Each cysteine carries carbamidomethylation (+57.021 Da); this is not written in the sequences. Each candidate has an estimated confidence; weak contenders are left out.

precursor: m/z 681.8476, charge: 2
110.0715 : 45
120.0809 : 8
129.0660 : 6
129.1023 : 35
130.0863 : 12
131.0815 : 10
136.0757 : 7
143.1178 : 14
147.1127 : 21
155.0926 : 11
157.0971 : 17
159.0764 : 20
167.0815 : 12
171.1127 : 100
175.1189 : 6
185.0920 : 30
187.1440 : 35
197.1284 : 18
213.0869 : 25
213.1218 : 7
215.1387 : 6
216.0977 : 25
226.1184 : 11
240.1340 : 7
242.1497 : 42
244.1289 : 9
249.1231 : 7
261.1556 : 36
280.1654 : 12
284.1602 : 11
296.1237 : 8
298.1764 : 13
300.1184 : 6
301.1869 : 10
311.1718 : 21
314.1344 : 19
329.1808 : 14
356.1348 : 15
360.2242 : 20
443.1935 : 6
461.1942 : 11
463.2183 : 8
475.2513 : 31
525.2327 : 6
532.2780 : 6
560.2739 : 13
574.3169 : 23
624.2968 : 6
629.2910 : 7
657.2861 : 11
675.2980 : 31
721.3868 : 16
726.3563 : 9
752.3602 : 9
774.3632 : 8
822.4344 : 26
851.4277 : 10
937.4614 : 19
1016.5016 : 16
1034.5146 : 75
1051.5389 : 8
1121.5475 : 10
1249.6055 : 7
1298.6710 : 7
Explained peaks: 147.1127 y1, 261.1556 y2, 360.2242 y3, 475.2513 y4, 574.3169 y5, 721.3868 y6, 822.4344 y7, 937.4614 y8, 1034.5146 y9, 1121.5475 y10, 1249.6055 y12, 171.1127 b2, 242.1497 b3, 329.1808 b4, 129.1023 y1-H2O, 130.0863 y1-NH3, 244.1289 y2-NH3, 1016.5016 y9-H2O, 311.1718 b4-H2O, 624.2968 b7-H2O, 143.1178 a2, 301.1869 a4, 129.0660 int GA, 131.0815 int AS-CO, 157.0971 int SP-CO, 159.0764 int AS, 167.0815 int SP-H2O, 185.0920 int SP, 213.0869 int PD, 216.0977 int GAS, 249.1231 int TF, 296.1237 int PDT-H2O, 300.1184 int SPD, 314.1344 int PDT, 463.2183 int DTFV, 560.2739 int PDTFV, 675.2980 int PDTFVD, 120.0809 immonium F
Proposed sequence: LGASPDTFVDVNK
Estimated confidence: 99%
Theoretical neutral mass: 1361.6827 Da
Explained intensity: 73%
Bonds covered: 12 of 12
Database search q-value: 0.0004
Neutral mass: 1361.681 Da

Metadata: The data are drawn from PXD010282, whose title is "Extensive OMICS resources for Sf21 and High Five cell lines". Species in the dataset: Spodoptera frugiperda and Trichoplusia ni. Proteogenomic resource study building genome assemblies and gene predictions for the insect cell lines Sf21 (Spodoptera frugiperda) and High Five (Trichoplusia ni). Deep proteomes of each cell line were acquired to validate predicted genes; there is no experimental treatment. Sample details: strain: Sf21; material: cells; extract: tryptic peptides, high pH reversed-phase prefractionated; method: MaxQuant Andromeda peak list, HCD FTMS. The enzyme used for digestion was trypsin. Processing: isotope clusters collapsed and converted to charge 1; other peaks left as measured.